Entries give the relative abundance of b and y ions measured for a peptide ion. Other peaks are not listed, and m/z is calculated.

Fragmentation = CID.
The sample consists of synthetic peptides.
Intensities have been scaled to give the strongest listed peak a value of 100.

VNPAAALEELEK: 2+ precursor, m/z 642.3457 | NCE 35
<pre>
* m/z 214.1186 (I=6.0) = b(2)
* m/z 382.2085 (I=2.0) = b(4)
* m/z 389.2395 (I=1.0) = y(3)
* m/z 453.2456 (I=4.0) = b(5)
* m/z 518.2820 (I=4.0) = y(4)
* m/z 524.2827 (I=3.0) = b(6)
* m/z 535.7900 (I=100.0) = y(10)++
* m/z 592.8115 (I=2.0) = y(11)++
* m/z 647.3246 (I=3.0) = y(5)
* m/z 760.4087 (I=6.0) = y(6)
* m/z 766.4094 (I=3.0) = b(8)
* m/z 831.4458 (I=11.0) = y(7)
* m/z 895.4520 (I=1.0) = b(9)
* m/z 902.4829 (I=7.0) = y(8)
* m/z 973.5201 (I=1.0) = y(9)
* m/z 1008.5360 (I=2.0) = b(10)
* m/z 1070.5729 (I=43.0) = y(10)
* m/z 1137.5786 (I=2.0) = b(11)
</pre>

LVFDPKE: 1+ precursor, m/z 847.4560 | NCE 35
<pre>
* m/z 276.1554 (I=4.0) = y(2)
* m/z 373.2082 (I=100.0) = y(3)
* m/z 475.2551 (I=4.0) = b(4)
* m/z 488.2351 (I=7.0) = y(4)
* m/z 572.3079 (I=3.0) = b(5)
* m/z 635.3035 (I=18.0) = y(5)
* m/z 700.4028 (I=7.0) = b(6)
* m/z 734.3719 (I=3.0) = y(6)
</pre>

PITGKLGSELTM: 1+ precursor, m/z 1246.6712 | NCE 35
<pre>
* m/z 497.3082 (I=15.0) = b(5)
* m/z 610.3923 (I=21.0) = b(6)
* m/z 667.4138 (I=13.0) = b(7)
* m/z 750.3702 (I=5.0) = y(7)
* m/z 754.4457 (I=13.0) = b(8)
* m/z 878.4652 (I=7.0) = y(8)
* m/z 883.4883 (I=50.0) = b(9)
* m/z 935.4866 (I=19.0) = y(9)
* m/z 996.5724 (I=100.0) = b(10)
* m/z 1036.5343 (I=24.0) = y(10)
* m/z 1097.6201 (I=100.0) = b(11)
* m/z 1149.6184 (I=3.0) = y(11)
</pre>